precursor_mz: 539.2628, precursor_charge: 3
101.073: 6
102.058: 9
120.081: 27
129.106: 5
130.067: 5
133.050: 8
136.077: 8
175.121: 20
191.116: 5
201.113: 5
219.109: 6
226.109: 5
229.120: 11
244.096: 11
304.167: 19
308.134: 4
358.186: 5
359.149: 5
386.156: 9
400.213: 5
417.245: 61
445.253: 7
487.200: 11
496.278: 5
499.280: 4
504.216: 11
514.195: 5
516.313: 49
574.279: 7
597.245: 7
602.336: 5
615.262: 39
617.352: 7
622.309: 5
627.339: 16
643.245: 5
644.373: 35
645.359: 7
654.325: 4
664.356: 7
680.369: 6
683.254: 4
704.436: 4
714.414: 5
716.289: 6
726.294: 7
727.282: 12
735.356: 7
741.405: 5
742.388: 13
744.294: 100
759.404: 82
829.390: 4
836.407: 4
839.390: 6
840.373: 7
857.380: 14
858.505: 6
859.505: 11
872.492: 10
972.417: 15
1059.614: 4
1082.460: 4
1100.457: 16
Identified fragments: [(175.121, "y1+ +R"), (304.167, "y2+ +E"), (417.245, "y3+ +L"), (516.313, "y4+ +V"), (644.373, "y5+ +Q"), (759.404, "y6+ +D"), (872.492, "y7+ +L"), (487.200, "b4+"), (615.262, "b5+ +Q"), (744.294, "b6+ +E"), (857.380, "b7+ +L"), (972.417, "b8+ +D"), (1100.457, "b9+ +Q"), (400.213, "y3-NH3+"), (499.280, "y4-NH3+"), (627.339, "y5-NH3+"), (741.405, "y6-H2O+"), (742.388, "y6-NH3+"), (597.245, "b5-H2O+"), (726.294, "b6-H2O+"), (727.282, "b6-NH3+"), (839.390, "b7-H2O+"), (840.373, "b7-NH3+"), (1082.460, "b9-H2O+"), (829.390, "a7+"), (229.120, "int LD"), (244.096, "int DQ")]
Proposed sequence: TPC(+57.02)QQELDQVLER
Chance of being right: 0.98
Calculated monoisotopic mass: 1614.7672 Da | Precursor error: -0.4 ppm | Share of listed intensity explained: 71% | Bond coverage: 9 of 12 | Protein's organism: Homo sapiens | Order taken from the database: T1-Q4

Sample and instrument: The study's record names Homo sapiens and Trypanosoma cruzi cruzi. The digestion used trypsin. Measured on TripleTOF 6600.